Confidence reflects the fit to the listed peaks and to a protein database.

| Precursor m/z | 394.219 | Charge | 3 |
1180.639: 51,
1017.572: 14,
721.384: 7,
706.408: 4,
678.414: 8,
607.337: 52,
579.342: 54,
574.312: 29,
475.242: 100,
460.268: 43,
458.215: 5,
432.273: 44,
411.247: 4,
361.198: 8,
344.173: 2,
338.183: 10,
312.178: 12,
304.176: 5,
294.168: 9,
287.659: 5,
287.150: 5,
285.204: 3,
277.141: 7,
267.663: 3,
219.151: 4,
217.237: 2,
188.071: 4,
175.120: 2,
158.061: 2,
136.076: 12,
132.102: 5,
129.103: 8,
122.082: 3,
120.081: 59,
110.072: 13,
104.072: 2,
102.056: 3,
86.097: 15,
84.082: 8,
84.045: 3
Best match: FRGVFVHRY 99%
Elemental formula: C57H81N17O11
Calculated mass: 1179.6301 Da
Explained intensity: 84%
Cleavages seen: 6 of 8
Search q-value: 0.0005
Source protein: Cohesin subunit SA-3 (STAG3, Q9UJ98)
Neutral mass: 1179.635 Da
Order not shown by the fragments: F1-R2, R8-Y9
Identified fragments:
1180.639: 51 (parent),
1017.572: 14 (?),
721.384: 7 (y5),
706.408: 4 (b6),
678.414: 8 (a6),
607.337: 52 (b5),
579.342: 54 (a5),
574.312: 29 (y4),
475.242: 100 (y3),
460.268: 43 (b4),
458.215: 5 (y3-NH3),
432.273: 44 (a4),
411.247: 4 (?),
361.198: 8 (b3),
344.173: 2 (b3-NH3),
338.183: 10 (y2),
312.178: 12 (?),
304.176: 5 (b2),
294.168: 9 (internal-HR),
287.659: 5 (y4^2+),
287.150: 5 (b2-NH3),
285.204: 3 (?),
277.141: 7 (?),
267.663: 3 (?),
219.151: 4 (?),
217.237: 2 (?),
188.071: 4 (?),
175.120: 2 (?),
158.061: 2 (?),
136.076: 12 (Y immonium),
132.102: 5 (?),
129.103: 8 (?),
122.082: 3 (?),
120.081: 59 (F immonium),
110.072: 13 (H immonium),
104.072: 2 (?),
102.056: 3 (?),
86.097: 15 (?),
84.082: 8 (?),
84.045: 3 (?)

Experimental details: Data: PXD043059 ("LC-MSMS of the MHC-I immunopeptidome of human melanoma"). The sample material stems from Homo sapiens. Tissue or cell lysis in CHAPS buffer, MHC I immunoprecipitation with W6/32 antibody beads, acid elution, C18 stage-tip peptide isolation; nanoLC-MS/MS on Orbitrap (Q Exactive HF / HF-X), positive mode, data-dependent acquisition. Sample details: extract: MHC class I immunoprecipitated peptides. These are peptides measured without any protease digest.